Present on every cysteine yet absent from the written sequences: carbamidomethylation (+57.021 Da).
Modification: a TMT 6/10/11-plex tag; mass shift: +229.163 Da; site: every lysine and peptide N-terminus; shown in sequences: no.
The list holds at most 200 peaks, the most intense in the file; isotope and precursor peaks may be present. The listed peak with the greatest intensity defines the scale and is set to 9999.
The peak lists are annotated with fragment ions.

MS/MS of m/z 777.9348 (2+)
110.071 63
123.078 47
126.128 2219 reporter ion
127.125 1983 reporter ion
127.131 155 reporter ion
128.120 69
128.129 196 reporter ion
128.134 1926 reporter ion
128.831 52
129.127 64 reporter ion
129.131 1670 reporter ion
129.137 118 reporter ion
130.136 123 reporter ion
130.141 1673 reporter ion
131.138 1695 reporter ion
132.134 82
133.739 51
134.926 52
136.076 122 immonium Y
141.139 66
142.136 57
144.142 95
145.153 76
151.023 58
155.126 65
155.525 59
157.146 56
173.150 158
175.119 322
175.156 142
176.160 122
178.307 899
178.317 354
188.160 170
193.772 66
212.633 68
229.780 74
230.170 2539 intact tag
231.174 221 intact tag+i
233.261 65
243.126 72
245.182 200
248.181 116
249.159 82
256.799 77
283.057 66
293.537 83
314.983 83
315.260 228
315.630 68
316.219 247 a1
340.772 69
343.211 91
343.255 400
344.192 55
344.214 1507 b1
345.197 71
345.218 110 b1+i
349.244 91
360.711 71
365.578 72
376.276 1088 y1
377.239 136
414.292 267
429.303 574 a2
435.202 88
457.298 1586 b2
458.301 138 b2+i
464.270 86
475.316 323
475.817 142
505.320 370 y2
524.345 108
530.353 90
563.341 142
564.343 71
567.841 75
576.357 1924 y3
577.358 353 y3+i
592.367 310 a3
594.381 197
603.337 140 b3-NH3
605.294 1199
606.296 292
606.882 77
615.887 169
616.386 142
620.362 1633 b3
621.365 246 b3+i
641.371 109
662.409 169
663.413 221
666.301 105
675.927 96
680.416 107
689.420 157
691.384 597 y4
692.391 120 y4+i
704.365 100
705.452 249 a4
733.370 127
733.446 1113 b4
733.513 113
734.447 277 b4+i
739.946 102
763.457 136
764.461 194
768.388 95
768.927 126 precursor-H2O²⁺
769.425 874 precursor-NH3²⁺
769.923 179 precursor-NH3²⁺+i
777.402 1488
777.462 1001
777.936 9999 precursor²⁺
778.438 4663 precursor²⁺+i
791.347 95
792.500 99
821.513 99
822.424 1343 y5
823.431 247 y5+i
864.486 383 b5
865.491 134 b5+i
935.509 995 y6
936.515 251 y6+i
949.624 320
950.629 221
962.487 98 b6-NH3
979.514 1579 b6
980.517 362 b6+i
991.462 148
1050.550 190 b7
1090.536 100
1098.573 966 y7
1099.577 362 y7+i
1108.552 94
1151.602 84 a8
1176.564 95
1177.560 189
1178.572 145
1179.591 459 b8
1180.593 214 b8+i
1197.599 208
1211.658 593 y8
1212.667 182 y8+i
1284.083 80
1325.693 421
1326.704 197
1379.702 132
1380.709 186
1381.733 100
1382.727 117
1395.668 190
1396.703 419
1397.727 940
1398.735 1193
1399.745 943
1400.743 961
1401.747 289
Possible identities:
1. NLYIMDAEK	99%
Molecular formula: C64[13C]8H117N13[15N]2O20S
Calculated monoisotopic mass: 1553.8529 Da
Precursor error: +1.4 ppm
Intensity explained: 71%

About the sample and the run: The biological source of the sample is Arabidopsis thaliana. Sample details: strain: Col-4; material: seedlings; genotype: wild type; medium: half-strength Murashige and Skoog, 1% sucrose, agar; fraction: 5. Digestion of the proteins employed trypsin. MS instrument: Orbitrap Fusion Lumos | fragmentation: HCD.